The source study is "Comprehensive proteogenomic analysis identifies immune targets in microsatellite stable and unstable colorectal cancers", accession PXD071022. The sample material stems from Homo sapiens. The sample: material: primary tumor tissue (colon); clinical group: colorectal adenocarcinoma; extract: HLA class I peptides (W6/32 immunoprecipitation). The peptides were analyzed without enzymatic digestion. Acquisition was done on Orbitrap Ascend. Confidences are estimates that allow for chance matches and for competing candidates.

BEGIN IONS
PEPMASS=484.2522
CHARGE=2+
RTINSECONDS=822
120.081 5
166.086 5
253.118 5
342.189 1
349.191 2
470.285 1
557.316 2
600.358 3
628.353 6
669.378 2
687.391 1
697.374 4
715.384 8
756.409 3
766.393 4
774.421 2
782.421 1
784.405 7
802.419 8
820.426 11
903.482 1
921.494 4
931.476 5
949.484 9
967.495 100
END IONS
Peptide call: GQRKSASSF
Estimated confidence: 99%
Mods: none; Monoisotopic mass: 966.4883 Da; Intensity explained: 81%; Bond coverage: 7 of 8; Protein match: 40S small subunit processome assembly factor 1 (FSAF1, Q8NDD1); Position in protein: 82-90; Species: Homo sapiens; Order taken from the database: G1-Q2
Fragment matches: 120.08 is imm. F | 166.09 is y1 | 253.12 is y2 | 342.19 is b3 | 349.19 is b7-H2O^2+ | 470.29 is b4 | 557.32 is b5 | 600.36 is a6 | 628.35 is b6 | 687.39 is a7 | 697.37 is b7-H2O | 715.38 is b7 | 774.42 is a8 | 782.42 is y7 | 784.41 is b8-H2O | 802.42 is b8 | 967.50 is p